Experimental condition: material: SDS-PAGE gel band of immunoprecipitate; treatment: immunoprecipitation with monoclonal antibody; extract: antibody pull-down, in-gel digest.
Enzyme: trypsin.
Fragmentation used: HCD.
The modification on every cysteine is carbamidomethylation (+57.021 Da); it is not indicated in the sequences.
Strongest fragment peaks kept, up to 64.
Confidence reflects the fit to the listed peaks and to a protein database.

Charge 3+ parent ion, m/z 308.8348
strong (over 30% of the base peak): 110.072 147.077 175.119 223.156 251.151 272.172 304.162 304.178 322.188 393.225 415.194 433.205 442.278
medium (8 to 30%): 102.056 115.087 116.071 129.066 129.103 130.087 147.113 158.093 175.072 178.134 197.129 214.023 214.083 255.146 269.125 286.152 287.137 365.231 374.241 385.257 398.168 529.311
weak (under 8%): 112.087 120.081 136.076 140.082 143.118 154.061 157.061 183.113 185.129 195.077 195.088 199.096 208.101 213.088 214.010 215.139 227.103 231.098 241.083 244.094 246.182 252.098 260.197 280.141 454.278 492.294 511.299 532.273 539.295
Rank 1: HLAAVEER 99%
Modified residues: none
Formula: C39H65N13O13
Calculated monoisotopic mass: 923.4825 Da
Precursor error: +0.1 ppm
Bond coverage: 6 of 7
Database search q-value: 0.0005
Precursor neutral mass: 923.483 Da
Order not fixed by the main ion series: H1-L2
Fragment annotation:
* 102.056 = imm E
* 110.072 = imm H
* 112.087 = imm R-NH3
* 158.093 = y1-NH3
* 175.119 = y1
* 185.129 = int. LA
* 208.101 = y3-H2O 2+
* 223.156 = a2
* 251.151 = b2
* 286.152 = y2-H2O
* 287.137 = y2-NH3
* 304.162 = y2
* 304.178 = b3-H2O
* 322.188 = b3
* 365.231 = a4
* 393.225 = b4
* 415.194 = y3-H2O
* 433.205 = y3
* 492.294 = b5
* 532.273 = y4